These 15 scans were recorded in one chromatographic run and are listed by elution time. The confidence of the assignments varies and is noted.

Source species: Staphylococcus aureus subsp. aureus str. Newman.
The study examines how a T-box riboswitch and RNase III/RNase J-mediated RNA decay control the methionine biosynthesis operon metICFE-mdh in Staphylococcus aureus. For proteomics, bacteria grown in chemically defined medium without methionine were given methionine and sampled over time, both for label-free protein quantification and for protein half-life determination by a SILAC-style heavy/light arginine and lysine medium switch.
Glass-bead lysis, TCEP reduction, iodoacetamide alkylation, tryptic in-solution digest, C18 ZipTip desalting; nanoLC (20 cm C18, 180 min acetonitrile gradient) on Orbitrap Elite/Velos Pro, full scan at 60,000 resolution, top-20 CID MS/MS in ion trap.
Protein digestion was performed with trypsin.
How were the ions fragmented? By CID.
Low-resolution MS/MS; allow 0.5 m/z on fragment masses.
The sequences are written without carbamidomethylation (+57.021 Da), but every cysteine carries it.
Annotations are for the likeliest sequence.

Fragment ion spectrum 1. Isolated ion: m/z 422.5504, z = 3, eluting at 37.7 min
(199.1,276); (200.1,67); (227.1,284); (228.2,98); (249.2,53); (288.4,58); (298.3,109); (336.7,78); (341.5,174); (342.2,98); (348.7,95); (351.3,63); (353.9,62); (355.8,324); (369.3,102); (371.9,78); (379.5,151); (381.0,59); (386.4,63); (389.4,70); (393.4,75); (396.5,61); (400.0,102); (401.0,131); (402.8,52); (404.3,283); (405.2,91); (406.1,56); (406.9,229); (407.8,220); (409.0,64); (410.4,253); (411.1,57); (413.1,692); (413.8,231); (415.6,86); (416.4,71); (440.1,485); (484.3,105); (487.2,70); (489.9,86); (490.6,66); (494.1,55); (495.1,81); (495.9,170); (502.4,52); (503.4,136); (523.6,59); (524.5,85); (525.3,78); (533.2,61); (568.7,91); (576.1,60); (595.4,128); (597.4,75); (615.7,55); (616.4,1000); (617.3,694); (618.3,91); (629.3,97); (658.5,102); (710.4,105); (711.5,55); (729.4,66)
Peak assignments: none
Putative peptide: no peptide assigned

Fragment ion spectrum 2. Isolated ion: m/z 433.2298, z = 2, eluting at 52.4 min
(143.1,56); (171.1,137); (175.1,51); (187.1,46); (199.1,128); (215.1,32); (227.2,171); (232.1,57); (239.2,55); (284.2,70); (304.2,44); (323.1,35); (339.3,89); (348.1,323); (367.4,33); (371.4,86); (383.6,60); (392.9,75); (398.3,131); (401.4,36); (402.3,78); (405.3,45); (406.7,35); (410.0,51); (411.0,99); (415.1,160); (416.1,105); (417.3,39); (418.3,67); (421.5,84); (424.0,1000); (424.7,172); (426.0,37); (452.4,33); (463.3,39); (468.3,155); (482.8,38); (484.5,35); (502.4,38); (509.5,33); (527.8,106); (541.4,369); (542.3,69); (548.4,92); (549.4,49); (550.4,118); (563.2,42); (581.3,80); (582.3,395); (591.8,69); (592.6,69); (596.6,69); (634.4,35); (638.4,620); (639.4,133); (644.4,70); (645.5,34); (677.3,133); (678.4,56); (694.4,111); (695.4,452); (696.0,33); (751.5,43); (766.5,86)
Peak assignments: none
Putative peptide: no confident match

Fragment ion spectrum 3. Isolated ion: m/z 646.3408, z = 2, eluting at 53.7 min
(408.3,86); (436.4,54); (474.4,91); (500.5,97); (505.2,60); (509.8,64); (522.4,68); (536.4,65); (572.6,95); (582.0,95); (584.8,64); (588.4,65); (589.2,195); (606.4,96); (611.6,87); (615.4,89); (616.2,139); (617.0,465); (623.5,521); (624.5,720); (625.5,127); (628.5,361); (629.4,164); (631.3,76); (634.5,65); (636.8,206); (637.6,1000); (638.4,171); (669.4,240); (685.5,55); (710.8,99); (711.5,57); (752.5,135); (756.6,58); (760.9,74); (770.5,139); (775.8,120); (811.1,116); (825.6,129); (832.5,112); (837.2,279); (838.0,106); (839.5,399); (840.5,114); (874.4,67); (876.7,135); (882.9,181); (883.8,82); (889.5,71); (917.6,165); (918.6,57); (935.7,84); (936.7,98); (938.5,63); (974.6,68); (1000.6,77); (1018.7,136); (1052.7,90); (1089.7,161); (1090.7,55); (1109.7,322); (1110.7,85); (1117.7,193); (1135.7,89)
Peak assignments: none
Putative peptide: no reliable match

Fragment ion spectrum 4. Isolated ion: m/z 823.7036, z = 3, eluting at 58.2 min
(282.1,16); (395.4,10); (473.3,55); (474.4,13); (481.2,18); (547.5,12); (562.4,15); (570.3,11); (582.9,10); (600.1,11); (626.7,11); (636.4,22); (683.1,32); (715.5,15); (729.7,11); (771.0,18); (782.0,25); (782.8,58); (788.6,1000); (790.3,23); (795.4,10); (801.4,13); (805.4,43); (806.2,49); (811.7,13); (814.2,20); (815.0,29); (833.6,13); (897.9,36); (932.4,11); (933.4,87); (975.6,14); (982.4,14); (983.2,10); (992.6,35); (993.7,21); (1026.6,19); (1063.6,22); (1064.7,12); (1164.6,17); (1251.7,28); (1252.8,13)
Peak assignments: none
Putative peptide: unidentified

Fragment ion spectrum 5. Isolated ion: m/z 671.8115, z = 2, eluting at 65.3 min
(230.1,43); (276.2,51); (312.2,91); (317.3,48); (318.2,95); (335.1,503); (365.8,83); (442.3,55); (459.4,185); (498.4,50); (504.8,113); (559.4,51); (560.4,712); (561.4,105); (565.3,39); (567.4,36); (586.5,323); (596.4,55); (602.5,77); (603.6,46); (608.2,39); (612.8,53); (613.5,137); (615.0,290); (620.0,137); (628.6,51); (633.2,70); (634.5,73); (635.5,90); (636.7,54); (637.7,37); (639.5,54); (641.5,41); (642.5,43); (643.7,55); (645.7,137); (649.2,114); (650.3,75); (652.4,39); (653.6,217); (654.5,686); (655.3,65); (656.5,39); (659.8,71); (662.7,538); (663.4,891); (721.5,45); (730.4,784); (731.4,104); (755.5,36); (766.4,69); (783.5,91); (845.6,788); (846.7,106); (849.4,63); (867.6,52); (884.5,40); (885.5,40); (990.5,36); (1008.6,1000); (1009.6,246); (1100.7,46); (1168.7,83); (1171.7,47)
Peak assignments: 312.2 y2 +HR, 459.4 y3 +F, 560.4 y4 +T, 730.4 y6 +GI, 365.8 y6++, 845.6 y7 +D, 1008.6 y8 +Y, 504.8 y8++, 1171.7 y9 +Y, 586.5 y9++, 615.0 y10++ +G, 335.1 b3 +NGY, 498.4 b4 +Y, 613.5 b5 +D, 783.5 b7 +GI, 884.5 b8 +T, 1168.7 b10 +FH, 442.3 y3-NH3, 990.5 y8-H2O, 317.3 b3-H2O, 318.2 b3-NH3, 596.4 b5-NH3, 652.4 b6-H2O, 766.4 b7-NH3, 867.6 b8-NH3, 755.5 a7, 662.7 p-H2O++, 561.4 y4 iso1, 731.4 y6 iso1, 846.7 y7 iso1, 1009.6 y8 iso1
Putative peptide: NGYYDGITFHR
ID confidence: near certain
Elemental formula: C61H83N17O18
Error: -1.3 ppm
Bonds covered: 9 of 10

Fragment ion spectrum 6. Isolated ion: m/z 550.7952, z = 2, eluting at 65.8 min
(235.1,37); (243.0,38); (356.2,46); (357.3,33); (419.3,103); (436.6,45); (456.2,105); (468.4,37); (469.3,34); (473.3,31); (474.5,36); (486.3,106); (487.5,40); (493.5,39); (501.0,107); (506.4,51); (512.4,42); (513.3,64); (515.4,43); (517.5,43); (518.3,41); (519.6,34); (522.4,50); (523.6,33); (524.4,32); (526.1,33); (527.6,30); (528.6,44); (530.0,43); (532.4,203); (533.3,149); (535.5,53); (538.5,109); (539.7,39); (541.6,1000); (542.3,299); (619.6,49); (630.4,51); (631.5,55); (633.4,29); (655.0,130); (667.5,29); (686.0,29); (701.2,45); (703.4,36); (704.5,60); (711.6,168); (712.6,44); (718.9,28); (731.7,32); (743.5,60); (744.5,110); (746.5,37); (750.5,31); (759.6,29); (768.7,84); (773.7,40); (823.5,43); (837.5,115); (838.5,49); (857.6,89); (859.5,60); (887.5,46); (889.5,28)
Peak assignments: none
Putative peptide: no peptide assigned

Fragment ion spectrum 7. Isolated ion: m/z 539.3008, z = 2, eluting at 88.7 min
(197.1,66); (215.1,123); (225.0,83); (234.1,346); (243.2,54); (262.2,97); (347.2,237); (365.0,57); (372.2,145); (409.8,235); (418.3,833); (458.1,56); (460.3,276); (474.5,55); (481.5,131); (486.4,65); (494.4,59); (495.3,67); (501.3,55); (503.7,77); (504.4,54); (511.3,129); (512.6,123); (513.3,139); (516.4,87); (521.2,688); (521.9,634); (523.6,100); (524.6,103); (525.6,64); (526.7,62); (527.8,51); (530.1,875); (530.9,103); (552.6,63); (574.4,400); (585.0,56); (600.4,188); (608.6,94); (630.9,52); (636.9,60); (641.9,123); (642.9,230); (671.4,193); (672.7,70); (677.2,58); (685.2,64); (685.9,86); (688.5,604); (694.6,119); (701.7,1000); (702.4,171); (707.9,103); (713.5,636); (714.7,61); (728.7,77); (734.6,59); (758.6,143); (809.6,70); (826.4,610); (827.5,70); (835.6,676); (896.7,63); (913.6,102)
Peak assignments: 234.1 y2 +SK, 347.2 y3 +L, 460.3 y4 +L, 574.4 y5 +N, 688.5 y6 +N, 835.6 y7 +F, 418.3 y7++, 243.2 b2 +EI, 504.4 b4 +FN, 372.2 b3-H2O, 600.4 b5-H2O, 713.5 b6-H2O, 826.4 b7-H2O, 913.6 b8-H2O, 215.1 a2, 530.1 p-H2O++
Putative peptide: EIFNNLLSK
ID confidence: near certain
Elemental formula: C49H80N12O15
Error: +0.4 ppm
Bonds covered: 6 of 8

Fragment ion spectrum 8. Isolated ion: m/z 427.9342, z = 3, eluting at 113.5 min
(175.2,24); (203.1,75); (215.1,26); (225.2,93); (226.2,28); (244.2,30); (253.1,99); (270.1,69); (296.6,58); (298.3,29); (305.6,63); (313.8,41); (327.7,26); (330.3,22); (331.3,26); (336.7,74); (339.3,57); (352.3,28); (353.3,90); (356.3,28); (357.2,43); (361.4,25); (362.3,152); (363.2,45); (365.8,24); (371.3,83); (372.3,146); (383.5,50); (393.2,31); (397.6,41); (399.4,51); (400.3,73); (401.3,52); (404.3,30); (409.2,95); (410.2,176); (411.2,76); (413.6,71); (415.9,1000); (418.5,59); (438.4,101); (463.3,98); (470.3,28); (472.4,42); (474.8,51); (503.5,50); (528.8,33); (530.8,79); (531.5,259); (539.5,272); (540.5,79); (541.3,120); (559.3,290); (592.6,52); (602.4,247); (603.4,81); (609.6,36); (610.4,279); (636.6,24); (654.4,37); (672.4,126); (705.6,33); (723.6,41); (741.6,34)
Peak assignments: none
Putative peptide: unknown

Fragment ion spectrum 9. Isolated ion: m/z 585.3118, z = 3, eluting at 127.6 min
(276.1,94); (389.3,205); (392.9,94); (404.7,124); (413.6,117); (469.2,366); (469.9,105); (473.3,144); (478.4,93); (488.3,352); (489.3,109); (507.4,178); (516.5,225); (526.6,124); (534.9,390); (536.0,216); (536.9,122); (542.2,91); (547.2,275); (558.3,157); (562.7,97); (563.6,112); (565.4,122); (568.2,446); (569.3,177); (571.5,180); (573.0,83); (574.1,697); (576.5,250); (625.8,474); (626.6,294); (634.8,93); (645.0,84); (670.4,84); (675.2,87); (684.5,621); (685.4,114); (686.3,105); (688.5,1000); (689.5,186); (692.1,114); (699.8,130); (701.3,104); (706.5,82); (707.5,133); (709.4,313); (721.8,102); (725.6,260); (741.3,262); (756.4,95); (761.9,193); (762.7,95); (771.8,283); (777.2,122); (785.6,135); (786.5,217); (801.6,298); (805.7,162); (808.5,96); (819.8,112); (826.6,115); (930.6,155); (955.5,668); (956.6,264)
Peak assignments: none
Putative peptide: unknown

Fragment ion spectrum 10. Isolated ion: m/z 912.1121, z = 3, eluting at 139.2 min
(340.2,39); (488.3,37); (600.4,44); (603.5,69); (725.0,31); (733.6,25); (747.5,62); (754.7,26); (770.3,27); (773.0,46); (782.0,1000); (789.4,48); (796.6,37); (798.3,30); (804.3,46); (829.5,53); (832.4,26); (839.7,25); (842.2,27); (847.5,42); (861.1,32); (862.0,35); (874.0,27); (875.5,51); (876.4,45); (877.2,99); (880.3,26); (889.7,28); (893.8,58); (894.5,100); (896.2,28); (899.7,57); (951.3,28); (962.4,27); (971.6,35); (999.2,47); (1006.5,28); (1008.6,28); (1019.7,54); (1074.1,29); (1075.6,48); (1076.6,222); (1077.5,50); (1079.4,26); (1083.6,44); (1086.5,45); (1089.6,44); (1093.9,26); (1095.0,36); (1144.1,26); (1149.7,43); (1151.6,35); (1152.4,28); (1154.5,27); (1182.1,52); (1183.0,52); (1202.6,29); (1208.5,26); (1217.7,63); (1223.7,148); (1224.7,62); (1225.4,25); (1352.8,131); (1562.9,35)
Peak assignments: none
Putative peptide: none found

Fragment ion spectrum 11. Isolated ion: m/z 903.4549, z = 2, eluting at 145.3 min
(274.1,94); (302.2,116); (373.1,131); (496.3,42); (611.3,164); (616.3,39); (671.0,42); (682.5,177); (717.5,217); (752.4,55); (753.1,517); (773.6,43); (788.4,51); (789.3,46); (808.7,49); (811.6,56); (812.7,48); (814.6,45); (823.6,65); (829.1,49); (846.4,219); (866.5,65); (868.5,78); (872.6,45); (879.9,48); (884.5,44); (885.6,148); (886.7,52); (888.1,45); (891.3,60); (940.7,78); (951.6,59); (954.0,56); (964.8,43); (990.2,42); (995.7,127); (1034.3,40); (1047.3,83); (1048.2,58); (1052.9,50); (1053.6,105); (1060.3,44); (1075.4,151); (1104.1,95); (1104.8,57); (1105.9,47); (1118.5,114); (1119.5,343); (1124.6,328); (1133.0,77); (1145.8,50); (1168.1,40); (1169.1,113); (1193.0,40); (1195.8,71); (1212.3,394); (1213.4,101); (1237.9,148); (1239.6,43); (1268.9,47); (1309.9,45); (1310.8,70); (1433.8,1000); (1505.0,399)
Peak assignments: 846.4 y7, 1433.8 y12, 717.5 y12++, 373.1 b3 +DKE, 611.3 b5 +HT, 1075.4 b9, 1047.3 a9
Putative peptide: DKEHTFDSDILTTRK
ID confidence: long shot

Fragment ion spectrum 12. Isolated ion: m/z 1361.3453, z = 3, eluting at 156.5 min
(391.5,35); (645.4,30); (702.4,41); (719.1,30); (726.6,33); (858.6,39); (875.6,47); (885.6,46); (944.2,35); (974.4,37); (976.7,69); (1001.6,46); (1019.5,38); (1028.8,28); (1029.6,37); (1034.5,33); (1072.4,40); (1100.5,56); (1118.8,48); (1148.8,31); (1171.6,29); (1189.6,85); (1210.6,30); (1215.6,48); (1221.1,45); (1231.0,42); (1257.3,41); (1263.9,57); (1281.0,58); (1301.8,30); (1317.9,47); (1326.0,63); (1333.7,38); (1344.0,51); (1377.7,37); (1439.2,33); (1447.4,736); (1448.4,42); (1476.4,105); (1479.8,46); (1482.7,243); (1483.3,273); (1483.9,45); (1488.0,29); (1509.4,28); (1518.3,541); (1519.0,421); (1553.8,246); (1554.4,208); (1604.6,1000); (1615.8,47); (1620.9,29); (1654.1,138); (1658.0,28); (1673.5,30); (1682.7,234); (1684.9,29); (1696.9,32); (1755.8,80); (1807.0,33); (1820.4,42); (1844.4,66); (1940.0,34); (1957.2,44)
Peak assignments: none
Putative peptide: not identified

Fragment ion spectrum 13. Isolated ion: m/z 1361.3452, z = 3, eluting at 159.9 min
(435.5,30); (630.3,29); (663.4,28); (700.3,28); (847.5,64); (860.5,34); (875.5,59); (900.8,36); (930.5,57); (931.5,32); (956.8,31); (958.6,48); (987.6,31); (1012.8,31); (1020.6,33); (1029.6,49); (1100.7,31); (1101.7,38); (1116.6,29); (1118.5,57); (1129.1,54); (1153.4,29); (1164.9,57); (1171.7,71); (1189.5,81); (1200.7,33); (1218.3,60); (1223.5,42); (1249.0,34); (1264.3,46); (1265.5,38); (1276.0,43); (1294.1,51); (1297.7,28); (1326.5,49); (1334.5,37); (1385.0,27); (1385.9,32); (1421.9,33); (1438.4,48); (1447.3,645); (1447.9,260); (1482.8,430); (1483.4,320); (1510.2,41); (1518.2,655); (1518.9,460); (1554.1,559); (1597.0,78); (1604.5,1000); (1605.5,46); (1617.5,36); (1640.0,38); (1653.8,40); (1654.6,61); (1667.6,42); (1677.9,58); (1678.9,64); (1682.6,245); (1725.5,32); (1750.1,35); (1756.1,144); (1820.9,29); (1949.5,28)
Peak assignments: none
Putative peptide: none found

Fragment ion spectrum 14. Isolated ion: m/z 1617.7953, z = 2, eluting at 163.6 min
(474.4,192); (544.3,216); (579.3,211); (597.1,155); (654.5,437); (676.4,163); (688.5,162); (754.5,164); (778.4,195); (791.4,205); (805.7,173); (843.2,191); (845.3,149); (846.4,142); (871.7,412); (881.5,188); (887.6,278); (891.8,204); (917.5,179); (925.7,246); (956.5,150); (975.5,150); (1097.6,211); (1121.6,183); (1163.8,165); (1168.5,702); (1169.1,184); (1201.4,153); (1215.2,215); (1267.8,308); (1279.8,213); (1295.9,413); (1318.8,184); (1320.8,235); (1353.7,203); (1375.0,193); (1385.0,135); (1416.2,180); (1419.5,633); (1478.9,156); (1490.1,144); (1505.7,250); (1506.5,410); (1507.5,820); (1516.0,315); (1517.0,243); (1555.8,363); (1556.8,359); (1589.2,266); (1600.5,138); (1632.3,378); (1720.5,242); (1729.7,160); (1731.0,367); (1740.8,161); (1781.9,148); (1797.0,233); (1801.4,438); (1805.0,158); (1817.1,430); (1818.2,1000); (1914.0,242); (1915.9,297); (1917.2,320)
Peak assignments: none
Putative peptide: unassigned

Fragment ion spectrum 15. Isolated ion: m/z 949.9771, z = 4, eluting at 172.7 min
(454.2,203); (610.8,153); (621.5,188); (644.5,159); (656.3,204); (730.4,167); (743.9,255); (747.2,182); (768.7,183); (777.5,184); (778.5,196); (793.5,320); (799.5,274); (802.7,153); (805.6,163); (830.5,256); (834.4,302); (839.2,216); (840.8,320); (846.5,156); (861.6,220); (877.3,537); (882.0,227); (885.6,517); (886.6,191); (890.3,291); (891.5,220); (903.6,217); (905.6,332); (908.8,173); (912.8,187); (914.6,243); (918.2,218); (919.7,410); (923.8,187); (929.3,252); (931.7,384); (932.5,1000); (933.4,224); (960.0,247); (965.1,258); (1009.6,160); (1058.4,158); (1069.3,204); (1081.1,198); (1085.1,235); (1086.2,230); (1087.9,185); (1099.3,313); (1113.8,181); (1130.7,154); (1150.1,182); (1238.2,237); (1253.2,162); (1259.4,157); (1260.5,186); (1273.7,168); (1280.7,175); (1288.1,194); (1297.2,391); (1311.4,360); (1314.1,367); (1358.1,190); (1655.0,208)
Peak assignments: none
Putative peptide: unknown